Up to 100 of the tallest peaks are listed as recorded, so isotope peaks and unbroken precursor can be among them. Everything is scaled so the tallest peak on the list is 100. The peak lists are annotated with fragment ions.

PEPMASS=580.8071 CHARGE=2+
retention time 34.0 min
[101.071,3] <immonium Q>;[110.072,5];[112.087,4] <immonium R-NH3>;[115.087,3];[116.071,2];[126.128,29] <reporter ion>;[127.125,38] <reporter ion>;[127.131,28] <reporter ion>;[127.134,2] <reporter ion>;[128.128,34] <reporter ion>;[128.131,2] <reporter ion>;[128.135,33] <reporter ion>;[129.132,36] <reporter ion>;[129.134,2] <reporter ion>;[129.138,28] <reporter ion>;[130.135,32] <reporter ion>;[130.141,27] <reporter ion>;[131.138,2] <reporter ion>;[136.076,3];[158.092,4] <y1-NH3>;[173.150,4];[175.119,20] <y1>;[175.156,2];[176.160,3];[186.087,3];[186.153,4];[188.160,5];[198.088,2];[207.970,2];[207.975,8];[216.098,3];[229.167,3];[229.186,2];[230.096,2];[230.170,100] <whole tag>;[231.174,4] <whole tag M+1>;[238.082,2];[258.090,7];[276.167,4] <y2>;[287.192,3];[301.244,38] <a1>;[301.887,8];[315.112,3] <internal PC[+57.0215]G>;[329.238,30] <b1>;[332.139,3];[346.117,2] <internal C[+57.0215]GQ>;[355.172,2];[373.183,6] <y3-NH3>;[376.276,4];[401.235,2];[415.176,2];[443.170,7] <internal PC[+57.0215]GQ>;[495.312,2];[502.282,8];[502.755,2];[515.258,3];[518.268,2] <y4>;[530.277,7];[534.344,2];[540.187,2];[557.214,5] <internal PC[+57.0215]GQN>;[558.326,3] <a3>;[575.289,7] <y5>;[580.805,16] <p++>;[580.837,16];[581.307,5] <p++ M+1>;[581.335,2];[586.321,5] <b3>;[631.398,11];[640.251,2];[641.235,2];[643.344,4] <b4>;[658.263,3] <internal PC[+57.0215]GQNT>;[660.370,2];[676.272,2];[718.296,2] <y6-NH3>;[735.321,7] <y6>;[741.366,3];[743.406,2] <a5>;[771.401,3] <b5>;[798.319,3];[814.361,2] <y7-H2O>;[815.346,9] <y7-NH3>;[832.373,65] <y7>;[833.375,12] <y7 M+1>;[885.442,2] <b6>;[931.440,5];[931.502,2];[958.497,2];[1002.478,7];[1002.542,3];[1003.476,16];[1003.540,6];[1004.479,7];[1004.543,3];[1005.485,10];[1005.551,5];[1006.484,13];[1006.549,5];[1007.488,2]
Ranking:
  [+229.1629]-VPC[+57.0215]GQNTR - confident, 99%
Calculated mass: 1159.5971 Da
Precursor error: +2.2 ppm
Explained intensity: 74%
Bonds covered: 7 of 7
Taxon: Mus musculus

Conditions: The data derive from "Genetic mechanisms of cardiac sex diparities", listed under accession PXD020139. Source species: Mus musculus. The study examines sex differences in mouse heart proteomes across the genetically diverse Collaborative Cross founder strains, in four core genotypes mice separating hormonal from chromosomal effects, and in embryonic day 9.5 hearts. Adult hearts were quantified with TMT 10-plex sets mixing sexes and strains or genotypes; embryonic hearts were analysed label-free. Sample details: material: heart; mixed conditions: sexes and strains or genotypes in one TMT set; fraction: 3. Digestion: trypsin. Acquisition: HCD on Q Exactive HF.